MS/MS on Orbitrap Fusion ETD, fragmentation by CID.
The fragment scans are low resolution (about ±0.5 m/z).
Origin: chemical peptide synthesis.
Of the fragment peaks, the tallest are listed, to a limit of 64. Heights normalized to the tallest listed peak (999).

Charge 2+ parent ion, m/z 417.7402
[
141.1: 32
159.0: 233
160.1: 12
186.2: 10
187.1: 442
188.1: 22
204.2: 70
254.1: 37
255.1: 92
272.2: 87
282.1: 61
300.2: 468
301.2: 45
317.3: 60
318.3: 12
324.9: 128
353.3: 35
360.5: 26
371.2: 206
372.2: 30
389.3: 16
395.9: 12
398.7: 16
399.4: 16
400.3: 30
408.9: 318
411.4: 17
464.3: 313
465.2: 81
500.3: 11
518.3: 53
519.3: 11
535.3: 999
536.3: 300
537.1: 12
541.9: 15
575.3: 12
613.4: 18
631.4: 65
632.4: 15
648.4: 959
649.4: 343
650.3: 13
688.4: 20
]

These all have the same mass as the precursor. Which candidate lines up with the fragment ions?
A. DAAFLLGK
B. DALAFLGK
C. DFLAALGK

DALAFLGK, labeled B.

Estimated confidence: very high
Peak labels: 159.0: a2, 187.1: b2, 204.2: y2, 272.2: a3, 282.1: b3-18, 300.2: b3, 317.3: y3, 324.9: y6^2, 353.3: b4-18, 360.5: y7^2, 371.2: b4, 372.2: b4 iso1, 408.9: precursor-18^2, 464.3: y4, 465.2: y4 iso1, 535.3: y5, 536.3: y5 iso1, 648.4: y6, 649.4: y6 iso1, 688.4: b7